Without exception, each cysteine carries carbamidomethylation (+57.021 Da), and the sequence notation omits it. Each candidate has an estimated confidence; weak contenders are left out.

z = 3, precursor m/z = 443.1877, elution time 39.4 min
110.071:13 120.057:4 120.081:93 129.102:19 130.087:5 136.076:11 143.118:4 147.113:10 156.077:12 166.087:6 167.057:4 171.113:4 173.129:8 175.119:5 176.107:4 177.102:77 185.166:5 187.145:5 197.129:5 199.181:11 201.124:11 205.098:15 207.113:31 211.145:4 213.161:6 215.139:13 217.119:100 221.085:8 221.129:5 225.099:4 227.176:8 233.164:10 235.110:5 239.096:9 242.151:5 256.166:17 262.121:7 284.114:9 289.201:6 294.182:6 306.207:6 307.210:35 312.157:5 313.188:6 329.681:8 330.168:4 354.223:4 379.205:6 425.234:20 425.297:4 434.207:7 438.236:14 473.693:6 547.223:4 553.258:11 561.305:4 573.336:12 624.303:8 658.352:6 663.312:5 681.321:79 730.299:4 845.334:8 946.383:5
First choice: SFFTDDDKTDH [55%]
Ion assignments:
120.08  immonium F
207.11  a_2
110.07  immonium H
156.08  y_1
845.33  y_7
473.69  y_8^2
946.38  y_8
235.11  b_2
547.22  y_9^2
730.30  y_6

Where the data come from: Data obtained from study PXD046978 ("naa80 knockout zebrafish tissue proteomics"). The specimen is from Danio rerio. Sample details: material: gut; genotype: wild type. Digestion: trypsin. Tandem mass spectra were obtained on Orbitrap Exploris 480 by means of HCD fragmentation.